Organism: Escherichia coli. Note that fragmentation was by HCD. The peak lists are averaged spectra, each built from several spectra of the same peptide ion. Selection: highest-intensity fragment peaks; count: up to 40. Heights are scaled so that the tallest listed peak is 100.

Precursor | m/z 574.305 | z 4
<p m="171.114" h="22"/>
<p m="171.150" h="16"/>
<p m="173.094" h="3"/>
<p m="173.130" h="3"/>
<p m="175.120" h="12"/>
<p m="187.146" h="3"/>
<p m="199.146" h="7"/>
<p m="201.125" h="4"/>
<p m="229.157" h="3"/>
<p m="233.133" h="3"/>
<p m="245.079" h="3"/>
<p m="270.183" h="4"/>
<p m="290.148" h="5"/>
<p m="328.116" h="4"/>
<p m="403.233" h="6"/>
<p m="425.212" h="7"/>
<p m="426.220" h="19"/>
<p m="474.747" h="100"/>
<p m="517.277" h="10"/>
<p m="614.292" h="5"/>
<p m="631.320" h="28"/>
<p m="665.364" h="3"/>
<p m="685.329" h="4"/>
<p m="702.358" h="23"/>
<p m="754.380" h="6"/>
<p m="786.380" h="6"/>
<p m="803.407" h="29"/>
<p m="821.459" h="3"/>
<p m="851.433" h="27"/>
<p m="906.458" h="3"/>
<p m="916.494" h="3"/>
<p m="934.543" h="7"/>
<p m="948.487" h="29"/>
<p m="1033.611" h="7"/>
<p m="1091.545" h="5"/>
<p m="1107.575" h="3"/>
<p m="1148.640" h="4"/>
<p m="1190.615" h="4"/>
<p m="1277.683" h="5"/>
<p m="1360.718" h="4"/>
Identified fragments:
803.407 → y7
631.320 → y5
702.358 → y6
171.114 → b2
175.120 → y1
517.277 → y4
934.543 → b9
1033.611 → b10
786.380 → y7-NH3
403.233 → y3
614.292 → y5-NH3
1277.683 → b12
290.148 → y2
685.329 → y6-NH3
1148.640 → b11
270.183 → b3
201.125 → VT internal
821.459 → b8
245.079 → DE internal
916.494 → y8
173.094 → TA internal
173.130 → VT-CO internal
Leading candidate: VAVTELAHIVDETLTANNLDR
Match probability: 0.99
Runners-up: -
Share of listed intensity explained: 44% | Order not fixed by the main ion series: V1-A2, T4-H8